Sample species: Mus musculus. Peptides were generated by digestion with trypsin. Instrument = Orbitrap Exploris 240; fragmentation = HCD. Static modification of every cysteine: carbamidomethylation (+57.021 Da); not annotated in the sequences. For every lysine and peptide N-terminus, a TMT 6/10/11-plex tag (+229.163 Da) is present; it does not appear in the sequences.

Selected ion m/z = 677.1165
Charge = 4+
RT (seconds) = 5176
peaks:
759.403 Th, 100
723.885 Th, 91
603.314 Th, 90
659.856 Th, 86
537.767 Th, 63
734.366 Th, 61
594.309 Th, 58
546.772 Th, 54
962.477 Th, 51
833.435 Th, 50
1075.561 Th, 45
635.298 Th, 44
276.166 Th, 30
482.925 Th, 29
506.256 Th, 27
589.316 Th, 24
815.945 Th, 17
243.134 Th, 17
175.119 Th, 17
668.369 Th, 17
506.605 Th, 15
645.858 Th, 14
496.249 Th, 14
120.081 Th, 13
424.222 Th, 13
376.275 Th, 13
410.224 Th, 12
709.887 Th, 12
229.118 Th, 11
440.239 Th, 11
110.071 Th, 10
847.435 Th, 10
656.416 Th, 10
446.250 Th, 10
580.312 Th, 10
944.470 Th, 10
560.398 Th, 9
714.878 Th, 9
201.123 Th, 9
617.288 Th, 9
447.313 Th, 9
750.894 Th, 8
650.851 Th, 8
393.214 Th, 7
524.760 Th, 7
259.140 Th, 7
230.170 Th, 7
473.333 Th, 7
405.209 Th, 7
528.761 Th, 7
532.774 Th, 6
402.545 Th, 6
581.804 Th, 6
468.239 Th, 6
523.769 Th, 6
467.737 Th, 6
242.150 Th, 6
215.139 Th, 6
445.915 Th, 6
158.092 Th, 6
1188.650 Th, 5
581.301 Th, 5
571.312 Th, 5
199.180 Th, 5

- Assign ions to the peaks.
  175.119  y1
276.166  y2
405.209  y3
506.256  y4
635.298  y5
734.366  y6
833.435  y7
962.477  y8
1075.561  y9
1188.650  y10
847.435  b7
424.222  b7++
467.737  b8++
496.249  b9++
546.772  b10++
603.314  b11++
402.545  b11+++
659.856  b12++
440.239  b12+++
723.885  b13++
482.925  b13+++
759.403  b14++
506.605  b14+++
815.945  b15++
158.092  y1-NH3
259.140  y2-NH3
617.288  y5-H2O
944.470  y8-H2O
537.767  b10-H2O++
594.309  b11-H2O++
650.851  b12-H2O++
714.878  b13-H2O++
750.894  b14-NH3++
201.123  internal-EV-CO
215.139  internal-TL
229.118  internal-EV
242.150  internal-LQ
243.134  internal-LE
110.071  imm(H)
230.170  whole tag
468.239  b8++ 13C

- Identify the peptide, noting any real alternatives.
  AHGSAGHSGTLLQAILEVVETETR (0.99)